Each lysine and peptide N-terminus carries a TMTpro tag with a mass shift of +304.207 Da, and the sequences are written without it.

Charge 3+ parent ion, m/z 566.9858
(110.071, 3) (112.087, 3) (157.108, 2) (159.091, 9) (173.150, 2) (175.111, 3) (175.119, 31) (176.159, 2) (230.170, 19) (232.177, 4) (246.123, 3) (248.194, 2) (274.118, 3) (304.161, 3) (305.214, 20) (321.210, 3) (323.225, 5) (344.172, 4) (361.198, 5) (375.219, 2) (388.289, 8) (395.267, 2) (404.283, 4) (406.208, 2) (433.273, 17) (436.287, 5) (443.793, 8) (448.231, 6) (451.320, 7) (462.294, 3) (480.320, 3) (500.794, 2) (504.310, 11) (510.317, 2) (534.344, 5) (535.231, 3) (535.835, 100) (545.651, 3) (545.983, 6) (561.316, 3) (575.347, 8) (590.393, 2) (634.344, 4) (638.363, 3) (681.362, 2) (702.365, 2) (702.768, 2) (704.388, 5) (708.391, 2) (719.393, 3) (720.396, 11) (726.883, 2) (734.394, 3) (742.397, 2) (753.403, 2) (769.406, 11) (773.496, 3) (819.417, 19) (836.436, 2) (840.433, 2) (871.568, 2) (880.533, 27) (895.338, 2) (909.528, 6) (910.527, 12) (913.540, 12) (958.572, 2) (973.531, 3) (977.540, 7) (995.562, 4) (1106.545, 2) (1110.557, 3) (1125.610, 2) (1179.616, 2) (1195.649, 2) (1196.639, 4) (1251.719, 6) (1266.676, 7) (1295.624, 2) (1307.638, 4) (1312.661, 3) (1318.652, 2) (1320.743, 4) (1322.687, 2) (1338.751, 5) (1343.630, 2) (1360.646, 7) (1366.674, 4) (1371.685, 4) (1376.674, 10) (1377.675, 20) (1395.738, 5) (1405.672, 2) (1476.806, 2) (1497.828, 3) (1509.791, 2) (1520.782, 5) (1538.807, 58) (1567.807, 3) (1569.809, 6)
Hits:
* QAAEDKSWR, probability 99%
Modified residues: only the fixed ones | Monoisotopic mass: 1697.9346 Da | Mass error: +0.6 ppm | Matched intensity: 29% | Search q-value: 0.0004 | Measured neutral mass: 1697.936 Da | Stretches of unproven order: none
Fragment assignments: 175.119 is y1; 880.533 is y4; 305.214 is cleaved tag; 819.417 is b5; 433.273 is b1; 504.310 is b2; 159.091 is W immonium; 575.347 is b3; 1266.676 is y8; 1251.719 is b6; 448.231 is y3; 704.388 is b4; 1338.751 is b7; 361.198 is y2; 995.562 is y5; 1320.743 is b7-H2O; 344.172 is y2-NH3; 112.087 is R-NH3 immonium; 157.108 is y1-H2O; 1195.649 is y7

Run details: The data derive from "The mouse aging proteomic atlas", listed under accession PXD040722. Species of origin: Mus musculus. Conditions of this sample: strain: C57BL/6J; genotype: wild type; mixed in run: ages 6, 15, 24 and 30 months. The protein sample was treated with trypsin for digestion. The mass spectrometer was Orbitrap Fusion Lumos.